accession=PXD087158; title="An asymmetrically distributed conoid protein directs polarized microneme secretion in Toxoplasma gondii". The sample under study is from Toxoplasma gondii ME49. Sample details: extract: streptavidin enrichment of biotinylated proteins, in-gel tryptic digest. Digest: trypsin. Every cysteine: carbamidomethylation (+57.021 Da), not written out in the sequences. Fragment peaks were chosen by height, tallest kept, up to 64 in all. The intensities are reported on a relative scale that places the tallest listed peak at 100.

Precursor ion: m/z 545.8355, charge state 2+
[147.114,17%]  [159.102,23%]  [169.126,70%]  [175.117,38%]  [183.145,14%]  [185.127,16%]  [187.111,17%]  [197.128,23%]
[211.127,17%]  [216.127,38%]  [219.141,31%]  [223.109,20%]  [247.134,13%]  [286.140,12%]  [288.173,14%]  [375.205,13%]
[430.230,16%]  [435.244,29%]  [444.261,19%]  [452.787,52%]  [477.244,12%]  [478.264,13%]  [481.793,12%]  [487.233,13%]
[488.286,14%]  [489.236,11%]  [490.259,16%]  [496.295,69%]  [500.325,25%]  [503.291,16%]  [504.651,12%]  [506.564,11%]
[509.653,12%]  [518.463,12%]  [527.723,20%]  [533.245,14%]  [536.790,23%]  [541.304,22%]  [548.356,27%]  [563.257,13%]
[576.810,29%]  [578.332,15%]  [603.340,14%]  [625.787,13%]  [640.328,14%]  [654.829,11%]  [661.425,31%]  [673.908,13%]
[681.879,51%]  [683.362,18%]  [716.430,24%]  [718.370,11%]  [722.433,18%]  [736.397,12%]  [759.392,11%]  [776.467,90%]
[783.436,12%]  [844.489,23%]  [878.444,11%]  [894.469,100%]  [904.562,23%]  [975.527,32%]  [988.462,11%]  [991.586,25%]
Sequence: VSKDLLFLR (confidence 0.99)
Modifications: none
Formula: C51H87N13O13
Calculated monoisotopic mass: 1089.6546 Da
Precursor mass error: +1.7 ppm
Matched intensity: 24%
Bond coverage: 6 of 8
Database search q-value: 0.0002
Measured neutral mass: 1089.656 Da
Residues whose order the peaks leave open: L6-L8
Assignments:
y1 175.117
b2 187.111
b4 430.230
y7++ 452.787
y8++ 496.295
y4 548.356
y6 776.467
y7 904.562
y8 991.586